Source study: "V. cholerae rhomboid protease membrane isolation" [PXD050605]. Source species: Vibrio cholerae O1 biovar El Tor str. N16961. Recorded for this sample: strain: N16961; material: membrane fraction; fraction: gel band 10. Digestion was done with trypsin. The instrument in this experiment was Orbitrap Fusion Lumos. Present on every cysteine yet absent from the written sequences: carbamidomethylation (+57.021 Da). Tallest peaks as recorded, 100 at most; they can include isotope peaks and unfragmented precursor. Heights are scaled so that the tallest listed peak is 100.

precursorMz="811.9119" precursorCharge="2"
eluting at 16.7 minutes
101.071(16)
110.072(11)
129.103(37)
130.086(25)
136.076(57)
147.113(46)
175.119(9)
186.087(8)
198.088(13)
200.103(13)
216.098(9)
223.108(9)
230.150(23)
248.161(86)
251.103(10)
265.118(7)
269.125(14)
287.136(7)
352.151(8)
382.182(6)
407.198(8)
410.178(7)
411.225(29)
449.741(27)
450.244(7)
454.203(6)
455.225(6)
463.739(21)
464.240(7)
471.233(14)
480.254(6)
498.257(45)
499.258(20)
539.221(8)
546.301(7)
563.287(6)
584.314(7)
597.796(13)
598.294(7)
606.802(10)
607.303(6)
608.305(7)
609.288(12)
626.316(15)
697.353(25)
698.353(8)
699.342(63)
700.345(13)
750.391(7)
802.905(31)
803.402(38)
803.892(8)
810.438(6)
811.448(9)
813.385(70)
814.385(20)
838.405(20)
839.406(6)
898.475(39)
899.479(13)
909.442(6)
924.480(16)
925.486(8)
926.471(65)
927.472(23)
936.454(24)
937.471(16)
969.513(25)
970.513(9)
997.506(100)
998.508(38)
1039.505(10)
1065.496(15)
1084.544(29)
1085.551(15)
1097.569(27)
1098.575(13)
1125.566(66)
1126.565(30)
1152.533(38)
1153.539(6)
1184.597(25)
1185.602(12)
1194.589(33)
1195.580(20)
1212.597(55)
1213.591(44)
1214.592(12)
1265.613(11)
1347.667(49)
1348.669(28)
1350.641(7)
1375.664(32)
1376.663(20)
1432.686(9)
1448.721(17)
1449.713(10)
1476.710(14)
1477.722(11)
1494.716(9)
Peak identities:
- 101.071: immonium Q
- 129.103: y1-H2O
- 130.086: y1-NH3
- 136.076: immonium Y
- 147.113: y1
- 186.087: b2
- 198.088: internal QS-H2O
- 200.103: internal AQ
- 216.098: internal QS
- 223.108: internal SY-CO
- 230.150: y2-H2O
- 248.161: y2
- 251.103: internal SY
- 265.118: internal YT
- 287.136: a3
- 352.151: internal SYT
- 407.198: b7 2+
- 411.225: y3
- 454.203: b4-NH3
- 455.225: b8-NH3 2+
- 463.739: b8 2+
- 464.240: b8 2+ iso1
- 471.233: b4
- 498.257: y4
- 499.258: y4 iso1
- 563.287: b10 2+
- 584.314: b5
- 597.796: b11-H2O 2+
- 598.294: b11-H2O 2+ iso1
- 606.802: b11 2+
- 607.303: b11 2+ iso1
- 608.305: y5-H2O
- 609.288: y5-NH3
- 626.316: y5
- 697.353: y6
- 698.353: y6 iso1
- 699.342: b6
- 700.345: b6 iso1
- 802.905: parent-H2O 2+
- 803.402: parent-NH3 2+
- 898.475: a8
- 899.479: a8 iso1
- 909.442: b8-NH3
- 924.480: y8
- 925.486: y8 iso1
- 926.471: b8
- 927.472: b8 iso1
- 969.513: a9
- 970.513: a9 iso1
- 997.506: b9
- 998.508: b9 iso1
- 1039.505: y9
- 1097.569: a10
- 1098.575: a10 iso1
- 1125.566: b10
- 1126.565: b10 iso1
- 1184.597: a11
- 1185.602: a11 iso1
- 1194.589: b11-H2O
- 1212.597: b11
- 1347.667: a12
- 1348.669: a12 iso1
- 1375.664: b12
- 1376.663: b12 iso1
- 1448.721: a13
- 1449.713: a13 iso1
- 1476.710: b13
- 1477.722: b13 iso1
Proposed peptides:
1. ANERIDNIAQSYTK, probability 99%
PTMs: none | Elemental formula: C68H111N21O25 | Share of listed intensity explained: 76% | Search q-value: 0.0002 | Protein: Major outer membrane lipoprotein Lpp (lpp, Q9KNA6) | Position in protein: 106-119 | Organism: Vibrio cholerae | Observed mass: 1621.809 Da
Probable second peptide in the scan: GSQHEFVYEVNTGR, charge 2, m/z 811.88; its peaks: y1 175.119, b4 410.178, b5 539.221, y5 546.301, y7 838.405, y8 937.471, y9 1084.544, y10 1213.591, y11 1350.641